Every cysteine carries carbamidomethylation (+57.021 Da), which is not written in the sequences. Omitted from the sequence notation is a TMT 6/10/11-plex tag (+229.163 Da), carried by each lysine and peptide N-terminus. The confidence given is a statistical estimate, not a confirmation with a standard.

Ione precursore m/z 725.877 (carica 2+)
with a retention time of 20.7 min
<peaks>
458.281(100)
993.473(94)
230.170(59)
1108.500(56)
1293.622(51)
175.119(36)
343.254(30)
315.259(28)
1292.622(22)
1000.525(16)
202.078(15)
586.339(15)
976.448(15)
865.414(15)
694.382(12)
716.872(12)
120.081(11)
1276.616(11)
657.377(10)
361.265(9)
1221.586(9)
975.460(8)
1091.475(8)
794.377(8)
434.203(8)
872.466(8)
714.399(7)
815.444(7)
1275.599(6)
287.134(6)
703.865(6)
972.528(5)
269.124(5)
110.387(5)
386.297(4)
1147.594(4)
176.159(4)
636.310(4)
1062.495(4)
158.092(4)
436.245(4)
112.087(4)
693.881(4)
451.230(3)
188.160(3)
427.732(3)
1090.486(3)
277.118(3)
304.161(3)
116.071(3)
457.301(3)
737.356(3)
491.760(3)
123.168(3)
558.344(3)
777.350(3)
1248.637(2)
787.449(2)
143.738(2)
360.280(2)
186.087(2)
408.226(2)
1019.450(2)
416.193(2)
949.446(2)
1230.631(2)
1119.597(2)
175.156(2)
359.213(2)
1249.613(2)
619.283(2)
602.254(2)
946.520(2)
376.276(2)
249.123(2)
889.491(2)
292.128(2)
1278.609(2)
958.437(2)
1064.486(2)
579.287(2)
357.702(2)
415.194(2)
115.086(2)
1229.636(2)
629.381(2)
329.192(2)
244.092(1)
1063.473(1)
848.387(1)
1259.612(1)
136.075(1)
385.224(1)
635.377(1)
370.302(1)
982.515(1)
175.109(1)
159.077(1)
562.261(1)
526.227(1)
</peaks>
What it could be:
  IN[Deamidated]QAGTGQFER, probability 99%
Formula: C59[13C]4H100N17[15N]O21
Bonds covered: 10 of 10
Measured neutral mass: 1449.739 Da
Ion assignments: 112.087 is imm. R-NH3, 120.081 is imm. F, 158.092 is y1-NH3, 159.077 is int. GT, 175.119 is y1, 186.087 is int. GQ, 230.170 is whole tag, 244.092 is int. N[Deamidated]Q, 249.123 is int. FE-CO, 277.118 is int. FE, 287.134 is y2-NH3, 304.161 is y2, 315.259 is a1, 343.254 is b1, 434.203 is y3-NH3, 451.230 is y3, 458.281 is b2, 558.344 is a3, 562.261 is y4-NH3, 579.287 is y4, 586.339 is b3, 619.283 is y5-NH3, 629.381 is a4, 636.310 is y5, 657.377 is b4, 714.399 is b5, 716.872 is prec-H2O^2+, 737.356 is y6, 777.350 is y7-NH3, 787.449 is a6, 794.377 is y7, 815.444 is b6, 848.387 is y8-NH3, 865.414 is y8, 872.466 is b7, 972.528 is a8, 975.460 is y9-H2O, 976.448 is y9-NH3, 982.515 is b8-H2O, 993.473 is y9, 1000.525 is b8, 1090.486 is y10-H2O, 1091.475 is y10-NH3, 1108.500 is y10, 1119.597 is a9, 1147.594 is b9, 1259.612 is b10-NH3

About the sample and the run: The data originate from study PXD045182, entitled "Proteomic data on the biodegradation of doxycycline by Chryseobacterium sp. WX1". This sample is of Chryseobacterium sp. P567 origin. Sample details: strain: WX1; material: cells; time: 24 h; medium: doxycycline degradation medium. Proteins were digested with trypsin. Spectra were acquired by HCD fragmentation; the instrument was Orbitrap Exploris 480.